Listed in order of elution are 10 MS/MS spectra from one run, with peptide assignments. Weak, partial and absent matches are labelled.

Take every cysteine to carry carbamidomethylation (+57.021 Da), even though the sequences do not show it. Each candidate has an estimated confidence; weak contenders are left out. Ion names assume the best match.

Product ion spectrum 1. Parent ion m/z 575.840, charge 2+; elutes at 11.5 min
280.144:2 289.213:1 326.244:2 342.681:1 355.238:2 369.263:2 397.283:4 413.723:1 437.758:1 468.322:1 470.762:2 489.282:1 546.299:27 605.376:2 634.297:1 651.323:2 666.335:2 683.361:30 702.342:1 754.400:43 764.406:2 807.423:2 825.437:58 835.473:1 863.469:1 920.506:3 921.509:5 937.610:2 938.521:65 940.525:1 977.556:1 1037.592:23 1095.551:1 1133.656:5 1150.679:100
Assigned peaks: 489.282 is y4 | 546.299 is y5 +G | 683.361 is y6 +H | 754.400 is y7 +A | 825.437 is y8 +A | 938.521 is y9 +I | 1037.592 is y10 +V | 326.244 is b3 +IVI | 397.283 is b4 +A | 468.322 is b5 +A | 605.376 is b6 +H | 863.469 is b9 +GNS | 666.335 is y6-17 | 807.423 is y8-18 | 920.506 is y9-18 | 1150.679 is parent | 280.144 is AAH internal | 355.238 is VIAA internal
Top candidate: IVIAAHGNSLR (confidence 99%)
Monoisotopic mass: 1149.6618 Da
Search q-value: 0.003
Neutral mass: 1149.665 Da

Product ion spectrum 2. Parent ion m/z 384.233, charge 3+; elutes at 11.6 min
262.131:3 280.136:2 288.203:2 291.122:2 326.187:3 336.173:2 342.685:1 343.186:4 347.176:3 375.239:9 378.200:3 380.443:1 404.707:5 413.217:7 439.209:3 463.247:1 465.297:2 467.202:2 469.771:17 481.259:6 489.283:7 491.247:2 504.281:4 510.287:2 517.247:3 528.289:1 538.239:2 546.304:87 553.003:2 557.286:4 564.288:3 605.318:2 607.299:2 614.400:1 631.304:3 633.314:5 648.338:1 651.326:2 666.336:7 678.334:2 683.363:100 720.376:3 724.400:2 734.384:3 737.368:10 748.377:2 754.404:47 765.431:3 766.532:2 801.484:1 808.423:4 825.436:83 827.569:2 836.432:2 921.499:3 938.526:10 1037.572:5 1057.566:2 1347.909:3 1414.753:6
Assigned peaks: 288.203 is y2 +LR | 375.239 is y3 +S | 489.283 is y4 +N | 546.304 is y5 +G | 683.363 is y6 +H | 754.404 is y7 +A | 825.436 is y8 +A | 413.217 is y8^2+ | 938.526 is y9 +I | 469.771 is y9^2+ | 528.289 is y5-18 | 666.336 is y6-17 | 737.368 is y7-17 | 808.423 is y8-17 | 404.707 is y8-17^2+ | 921.499 is y9-17 | 510.287 is y10-18^2+
Top candidate: IVIAAHGNSLR (confidence 98%)
Monoisotopic mass: 1149.6618 Da
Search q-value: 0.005
Neutral mass: 1149.677 Da

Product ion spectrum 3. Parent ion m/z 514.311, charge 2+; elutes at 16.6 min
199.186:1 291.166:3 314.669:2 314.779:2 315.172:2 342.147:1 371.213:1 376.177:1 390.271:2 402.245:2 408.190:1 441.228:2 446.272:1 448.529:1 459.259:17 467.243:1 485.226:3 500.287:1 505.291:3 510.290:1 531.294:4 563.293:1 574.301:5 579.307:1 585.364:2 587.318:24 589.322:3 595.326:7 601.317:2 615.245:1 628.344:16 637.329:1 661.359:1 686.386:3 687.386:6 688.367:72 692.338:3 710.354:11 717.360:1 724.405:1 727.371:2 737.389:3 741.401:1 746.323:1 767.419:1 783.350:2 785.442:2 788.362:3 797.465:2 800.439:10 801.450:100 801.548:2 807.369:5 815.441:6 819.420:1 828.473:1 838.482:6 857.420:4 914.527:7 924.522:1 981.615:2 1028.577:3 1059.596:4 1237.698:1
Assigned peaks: 291.166 is y3 +SGK | 459.259 is y5 +PA | 587.318 is y7 +GA | 688.367 is y8 +T | 801.450 is y9 +I | 914.527 is y10 +I
Top candidate: LIITGAPASGK (confidence 95%)
Monoisotopic mass: 1026.6073 Da
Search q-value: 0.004
Neutral mass: 1026.607 Da

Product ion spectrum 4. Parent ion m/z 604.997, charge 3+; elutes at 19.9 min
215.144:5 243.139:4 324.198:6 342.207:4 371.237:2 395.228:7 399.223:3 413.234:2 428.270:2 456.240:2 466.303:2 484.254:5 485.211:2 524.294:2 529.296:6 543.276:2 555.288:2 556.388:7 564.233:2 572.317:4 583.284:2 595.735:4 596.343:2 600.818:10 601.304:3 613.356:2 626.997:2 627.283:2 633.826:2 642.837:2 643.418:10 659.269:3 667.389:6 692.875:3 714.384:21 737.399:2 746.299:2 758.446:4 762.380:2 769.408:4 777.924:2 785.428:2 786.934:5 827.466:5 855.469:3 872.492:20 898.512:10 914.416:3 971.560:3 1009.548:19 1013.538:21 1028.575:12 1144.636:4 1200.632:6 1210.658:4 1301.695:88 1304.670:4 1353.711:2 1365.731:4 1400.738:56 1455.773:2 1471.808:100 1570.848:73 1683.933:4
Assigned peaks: 556.388 is y5 | 643.418 is y6 +S | 758.446 is y7 +D | 872.492 is y8 +N | 971.560 is y9 +V | 1028.575 is y10 +G | 572.317 is y11^2+ +D | 1200.632 is y12 +G | 600.818 is y12^2+ | 1301.695 is y13 +T | 1400.738 is y14 +V | 1471.808 is y15 +A | 1570.848 is y16 +V | 1683.933 is y17 +I | 243.139 is b2 +EI | 342.207 is b3 +V | 413.234 is b4 +A | 613.356 is b6 +VT | 855.469 is y8-17 | 642.837 is y13-17^2+ | 324.198 is b3-18 | 395.228 is b4-18 | 215.144 is a2
Top candidate: EIVAVTGDGVNDSPALKK (confidence 99%)
Monoisotopic mass: 1811.9629 Da
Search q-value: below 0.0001
Neutral mass: 1811.969 Da

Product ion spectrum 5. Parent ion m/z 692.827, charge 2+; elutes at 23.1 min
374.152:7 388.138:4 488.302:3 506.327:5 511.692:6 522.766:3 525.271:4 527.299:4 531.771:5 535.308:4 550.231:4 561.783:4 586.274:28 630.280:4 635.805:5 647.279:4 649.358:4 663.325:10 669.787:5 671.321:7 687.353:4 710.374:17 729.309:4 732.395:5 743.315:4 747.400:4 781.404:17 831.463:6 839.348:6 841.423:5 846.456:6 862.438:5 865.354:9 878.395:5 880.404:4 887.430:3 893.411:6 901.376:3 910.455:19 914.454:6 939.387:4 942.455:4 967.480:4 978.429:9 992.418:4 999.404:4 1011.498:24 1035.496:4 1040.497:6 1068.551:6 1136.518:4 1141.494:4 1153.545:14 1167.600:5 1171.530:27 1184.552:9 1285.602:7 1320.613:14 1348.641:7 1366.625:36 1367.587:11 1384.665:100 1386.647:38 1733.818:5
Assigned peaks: 710.374 is y6 | 781.404 is y7 +A | 910.455 is y8 +E | 1011.498 is y9 +T | 1171.530 is y10 +C | 586.274 is y10^2+ | 635.805 is y11^2+ +V | 374.152 is b3 +NVC | 488.302 is y4-18 | 846.456 is y8-64 | 893.411 is y8-17
Top candidate: NVCTEAGM[Oxidation]FAIR (confidence 90%)
Monoisotopic mass: 1383.6275 Da
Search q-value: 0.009
Neutral mass: 1383.639 Da

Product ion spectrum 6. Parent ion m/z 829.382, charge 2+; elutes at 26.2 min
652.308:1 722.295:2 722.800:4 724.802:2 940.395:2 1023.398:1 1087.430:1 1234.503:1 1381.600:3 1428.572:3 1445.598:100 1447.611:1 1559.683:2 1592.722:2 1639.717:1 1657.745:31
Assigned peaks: 652.308 is y6 | 940.395 is y8 +CQ | 1087.430 is y9 +M[Oxidation] | 1234.503 is y10 +F | 1445.598 is y12 +PN | 1381.600 is y12-64 | 1428.572 is y12-17 | 1657.745 is parent
Top candidate: VIPNFM[Oxidation]CQGGDFTR (confidence 90%)
Monoisotopic mass: 1656.7388 Da
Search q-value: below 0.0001
Neutral mass: 1656.749 Da

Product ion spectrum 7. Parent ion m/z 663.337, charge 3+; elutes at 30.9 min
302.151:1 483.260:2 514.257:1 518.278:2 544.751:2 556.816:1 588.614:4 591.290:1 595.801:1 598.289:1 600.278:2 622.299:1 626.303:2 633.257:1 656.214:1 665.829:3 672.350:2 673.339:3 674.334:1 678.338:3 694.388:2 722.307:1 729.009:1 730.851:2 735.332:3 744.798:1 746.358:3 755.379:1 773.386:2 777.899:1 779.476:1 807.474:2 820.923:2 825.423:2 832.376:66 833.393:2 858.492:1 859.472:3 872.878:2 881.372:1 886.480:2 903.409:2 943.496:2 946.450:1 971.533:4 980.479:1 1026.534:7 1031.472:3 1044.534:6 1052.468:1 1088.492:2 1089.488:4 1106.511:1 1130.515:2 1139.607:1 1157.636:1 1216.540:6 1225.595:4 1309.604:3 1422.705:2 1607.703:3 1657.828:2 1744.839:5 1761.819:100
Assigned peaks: no ion series assigned
Top candidate: no peptide assigned
Neutral mass: 1986.989 Da

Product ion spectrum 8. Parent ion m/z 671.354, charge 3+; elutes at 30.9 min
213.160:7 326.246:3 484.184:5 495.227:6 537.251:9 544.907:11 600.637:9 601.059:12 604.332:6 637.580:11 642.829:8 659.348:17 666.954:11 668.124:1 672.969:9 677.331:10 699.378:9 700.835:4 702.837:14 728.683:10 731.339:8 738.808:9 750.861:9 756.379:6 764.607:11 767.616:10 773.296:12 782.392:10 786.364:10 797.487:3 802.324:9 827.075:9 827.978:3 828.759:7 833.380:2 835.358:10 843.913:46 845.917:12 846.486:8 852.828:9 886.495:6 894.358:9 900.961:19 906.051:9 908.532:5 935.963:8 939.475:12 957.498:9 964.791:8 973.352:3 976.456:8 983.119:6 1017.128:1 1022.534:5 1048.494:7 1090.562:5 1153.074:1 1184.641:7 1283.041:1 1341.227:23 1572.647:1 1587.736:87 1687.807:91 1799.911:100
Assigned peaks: 642.829 is y12^2+ | 750.861 is y14^2+ +TD | 1587.736 is y15 +S | 843.913 is y16^2+ +V | 1799.911 is y17 +I | 600.637 is y17^3+ | 213.160 is b2 +VL | 326.246 is b3 +I
Top candidate: VLIVSTDPAHNLSDAFGQK (confidence 35%)
Neutral mass: 2011.040 Da

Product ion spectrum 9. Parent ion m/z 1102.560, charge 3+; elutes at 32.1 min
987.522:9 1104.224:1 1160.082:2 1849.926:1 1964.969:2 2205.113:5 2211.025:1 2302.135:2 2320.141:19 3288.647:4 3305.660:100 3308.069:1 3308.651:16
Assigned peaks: 987.522 is y9 | 1849.926 is b18 | 1160.082 is b23^2+ | 2302.135 is b23-17 | 3305.660 is parent
Top candidate: LSDPLPRPYPNDEAAAAANNGAIPPDLSLM[Oxidation]AK (confidence 60%)
Neutral mass: 3304.658 Da

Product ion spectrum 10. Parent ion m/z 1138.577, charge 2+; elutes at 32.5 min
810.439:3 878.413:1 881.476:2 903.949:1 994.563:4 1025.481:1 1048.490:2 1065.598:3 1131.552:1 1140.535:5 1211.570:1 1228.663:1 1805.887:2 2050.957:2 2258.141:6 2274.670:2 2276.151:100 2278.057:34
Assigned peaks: 1048.490 is y11 | 1211.570 is y12 +Y | 903.949 is y19^2+ | 810.439 is b8 | 881.476 is b9 +A | 994.563 is b10 +L | 1065.598 is b11 +A | 1228.663 is b12 +Y | 2276.151 is parent
Top candidate: IINEPTAAALAYGLDTNAGTDGK (confidence 90%)
Monoisotopic mass: 2275.1332 Da
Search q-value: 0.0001
Neutral mass: 2275.139 Da

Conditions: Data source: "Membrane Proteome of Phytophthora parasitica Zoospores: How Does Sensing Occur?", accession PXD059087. The sample was prepared from Phytophthora nicotianae. Recorded for this sample: material: zoospore flagella membrane fraction; time: zoospore stage; medium: V8 liquid medium, then 2% water agar for 7 days, zoospores released in water; extract: membrane-enriched (Mem-PER), SDS-PAGE gel band in-gel tryptic digest. Proteins were proteolysed with trypsin. Source instrument: timsTOF Pro.